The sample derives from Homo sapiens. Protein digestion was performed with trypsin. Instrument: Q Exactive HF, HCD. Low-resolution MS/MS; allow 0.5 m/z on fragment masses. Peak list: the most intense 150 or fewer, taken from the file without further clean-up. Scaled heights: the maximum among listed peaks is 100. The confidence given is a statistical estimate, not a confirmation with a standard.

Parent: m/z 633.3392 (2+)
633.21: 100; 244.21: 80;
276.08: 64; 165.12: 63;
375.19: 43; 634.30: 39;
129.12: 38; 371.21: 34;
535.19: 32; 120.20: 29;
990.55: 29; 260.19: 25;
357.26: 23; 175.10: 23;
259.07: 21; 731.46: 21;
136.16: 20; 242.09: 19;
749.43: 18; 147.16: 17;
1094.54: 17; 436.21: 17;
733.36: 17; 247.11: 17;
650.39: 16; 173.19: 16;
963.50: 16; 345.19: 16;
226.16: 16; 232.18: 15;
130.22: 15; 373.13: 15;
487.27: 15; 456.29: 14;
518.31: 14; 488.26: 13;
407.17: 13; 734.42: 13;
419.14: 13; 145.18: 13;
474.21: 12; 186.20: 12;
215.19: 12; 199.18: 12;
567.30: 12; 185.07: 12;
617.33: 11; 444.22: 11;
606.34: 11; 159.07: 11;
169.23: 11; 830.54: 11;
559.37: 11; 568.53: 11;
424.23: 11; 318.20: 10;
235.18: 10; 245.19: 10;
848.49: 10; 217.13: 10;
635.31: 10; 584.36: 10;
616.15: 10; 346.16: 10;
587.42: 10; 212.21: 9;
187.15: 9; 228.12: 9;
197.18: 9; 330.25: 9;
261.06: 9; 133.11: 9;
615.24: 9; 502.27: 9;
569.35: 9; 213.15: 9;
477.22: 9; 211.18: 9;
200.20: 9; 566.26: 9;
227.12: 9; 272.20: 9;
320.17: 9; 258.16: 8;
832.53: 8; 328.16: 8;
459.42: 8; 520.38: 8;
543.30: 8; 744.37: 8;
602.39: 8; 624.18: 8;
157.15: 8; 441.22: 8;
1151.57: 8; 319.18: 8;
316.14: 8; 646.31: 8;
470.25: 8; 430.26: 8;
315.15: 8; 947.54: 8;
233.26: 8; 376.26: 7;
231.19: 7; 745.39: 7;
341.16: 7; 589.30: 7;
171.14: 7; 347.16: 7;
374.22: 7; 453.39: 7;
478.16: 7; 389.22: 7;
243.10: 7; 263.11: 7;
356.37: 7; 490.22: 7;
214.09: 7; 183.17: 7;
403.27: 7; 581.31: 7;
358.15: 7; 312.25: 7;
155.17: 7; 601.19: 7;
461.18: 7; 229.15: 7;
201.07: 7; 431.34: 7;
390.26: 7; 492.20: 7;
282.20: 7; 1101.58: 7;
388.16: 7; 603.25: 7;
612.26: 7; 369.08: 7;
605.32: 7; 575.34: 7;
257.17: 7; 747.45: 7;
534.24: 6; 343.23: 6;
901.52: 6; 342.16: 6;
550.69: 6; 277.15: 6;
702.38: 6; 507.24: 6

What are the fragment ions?
147.16 -> y1; 244.21 -> y2; 357.26 -> y3; 456.29 -> y4; 584.36 -> y5; 731.46 -> y6; 830.54 -> y7; 990.55 -> y8; 276.08 -> b2; 436.21 -> b3; 535.19 -> b4; 129.12 -> y1-18; 226.16 -> y2-18; 258.16 -> b2-18; 259.07 -> b2-17; 419.14 -> b3-17; 518.31 -> b4-17; 507.24 -> a4; 358.15 -> y3 isotope

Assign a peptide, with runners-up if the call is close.
FQC[Carbamidomethyl]VFQVLPK
Estimated confidence: confident, 99%
Runners-up: none